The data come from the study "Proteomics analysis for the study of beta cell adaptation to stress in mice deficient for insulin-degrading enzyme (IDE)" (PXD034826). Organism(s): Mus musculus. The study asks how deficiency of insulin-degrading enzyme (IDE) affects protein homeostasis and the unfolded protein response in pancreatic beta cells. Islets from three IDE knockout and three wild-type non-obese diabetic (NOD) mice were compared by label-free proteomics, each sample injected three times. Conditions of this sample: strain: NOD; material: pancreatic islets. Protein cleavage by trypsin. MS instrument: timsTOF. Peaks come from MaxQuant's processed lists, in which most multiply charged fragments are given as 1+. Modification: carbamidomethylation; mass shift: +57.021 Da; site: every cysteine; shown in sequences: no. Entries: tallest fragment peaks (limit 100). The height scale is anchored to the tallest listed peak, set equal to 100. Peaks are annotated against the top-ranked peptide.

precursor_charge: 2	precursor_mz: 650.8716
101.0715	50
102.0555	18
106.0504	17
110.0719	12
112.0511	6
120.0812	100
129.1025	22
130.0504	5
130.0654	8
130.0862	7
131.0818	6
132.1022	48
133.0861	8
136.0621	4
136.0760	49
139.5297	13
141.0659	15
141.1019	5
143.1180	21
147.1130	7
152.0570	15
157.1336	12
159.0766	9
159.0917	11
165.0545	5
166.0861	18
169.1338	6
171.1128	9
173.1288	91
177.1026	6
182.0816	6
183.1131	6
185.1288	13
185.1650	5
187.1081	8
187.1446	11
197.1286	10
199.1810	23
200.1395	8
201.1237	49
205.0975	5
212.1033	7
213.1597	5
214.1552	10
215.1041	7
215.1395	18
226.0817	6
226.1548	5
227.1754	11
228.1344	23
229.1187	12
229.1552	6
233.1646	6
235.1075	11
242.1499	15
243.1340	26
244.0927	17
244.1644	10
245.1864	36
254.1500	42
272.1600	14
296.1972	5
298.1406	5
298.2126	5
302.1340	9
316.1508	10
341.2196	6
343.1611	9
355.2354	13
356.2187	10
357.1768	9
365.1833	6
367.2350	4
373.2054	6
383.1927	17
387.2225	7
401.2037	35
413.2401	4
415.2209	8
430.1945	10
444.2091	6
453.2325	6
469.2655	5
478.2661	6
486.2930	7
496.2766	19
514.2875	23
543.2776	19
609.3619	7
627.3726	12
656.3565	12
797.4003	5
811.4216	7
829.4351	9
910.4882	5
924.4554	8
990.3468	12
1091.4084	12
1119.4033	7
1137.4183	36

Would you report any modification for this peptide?
Negative.

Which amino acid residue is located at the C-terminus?
L/I, that is, leucine or isoleucine.

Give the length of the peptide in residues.
Its length is 12 residues.

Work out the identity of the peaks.
mz,ion
101.07,immonium Q
102.06,immonium E
131.08,a2
132.10,y1
141.07,b2-H2O
159.08,b2
227.18,y2-H2O
244.16,a3
245.19,y2
254.15,b3-H2O
272.16,b3
298.14,internal LSD-H2O
302.13,internal SDV
316.15,internal LSD
341.22,internal VQL
343.16,internal DVQ
355.24,y3-H2O
356.22,y3-NH3
383.19,b4-H2O
401.20,b4
415.22,internal LSDV
430.19,internal SDVQ
486.29,a5
496.28,b5-H2O
514.29,b5
609.36,b6-H2O
627.37,b6
656.36,y6-H2O
811.42,b8-H2O
829.44,b8
910.49,b9-H2O

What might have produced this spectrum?
1) GTIEILSDVQLI (confident, 99%)

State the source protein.
Large ribosomal subunit protein uL10 (Rplp0, P14869), residues 150 to 161.

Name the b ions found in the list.
b2, b3, b4, b5, b6 and b8.

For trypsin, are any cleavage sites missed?
No.

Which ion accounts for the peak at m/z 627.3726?
m/z 627.3726: b6, the first 6 residues (GTIEIL), charge 1+.